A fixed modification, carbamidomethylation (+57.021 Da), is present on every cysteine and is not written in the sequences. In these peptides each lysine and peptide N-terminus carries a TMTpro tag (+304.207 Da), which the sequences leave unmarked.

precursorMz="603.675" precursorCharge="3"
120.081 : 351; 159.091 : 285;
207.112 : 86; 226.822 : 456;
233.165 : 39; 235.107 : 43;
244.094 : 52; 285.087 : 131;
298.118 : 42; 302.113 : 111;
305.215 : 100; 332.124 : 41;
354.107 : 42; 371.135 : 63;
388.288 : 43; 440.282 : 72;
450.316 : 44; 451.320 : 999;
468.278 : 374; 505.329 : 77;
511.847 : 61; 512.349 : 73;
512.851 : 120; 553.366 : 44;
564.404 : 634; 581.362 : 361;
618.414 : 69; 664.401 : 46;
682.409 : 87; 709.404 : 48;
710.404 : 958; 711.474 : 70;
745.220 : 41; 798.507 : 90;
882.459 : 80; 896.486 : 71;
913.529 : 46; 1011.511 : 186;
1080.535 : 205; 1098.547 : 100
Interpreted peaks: 451.320: y1 +K, 564.404: y2 +L, 711.474: y3 +F, 798.507: y4 +S, 913.529: y5 +N[+0.9840], 468.278: b1 +Y, 581.362: b2 +L, 710.404: b3 +E, 896.486: b4 +W, 1011.511: b5 +N[+0.9840], 1098.547: b6 +S, 1080.535: b6-H2O, 440.282: a1, 553.366: a2, 682.409: a3, 207.112: int(SF-CO), 235.107: int(SF), 302.113: int(WN[+0.9840]), 120.081: imm(F), 159.091: imm(W), 305.215: cleaved tag
Proposed peptide: YLEWN[+0.9840]SFLK
Confidence in the match: confident
Could also be: none found
Theoretical neutral mass: 1808.0006 Da | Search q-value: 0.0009 | Protein: ABC-type Dipeptide transport protein, periplasmic (dppA, Q6MQU9) | Protein positions: 414-422 | Taxon: Bdellovibrio bacteriovorus | Observed mass: 1808.003 Da | Stretches of unproven order: none

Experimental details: Proteolysis was carried out with trypsin. The mass spectrometer was Orbitrap Fusion Lumos.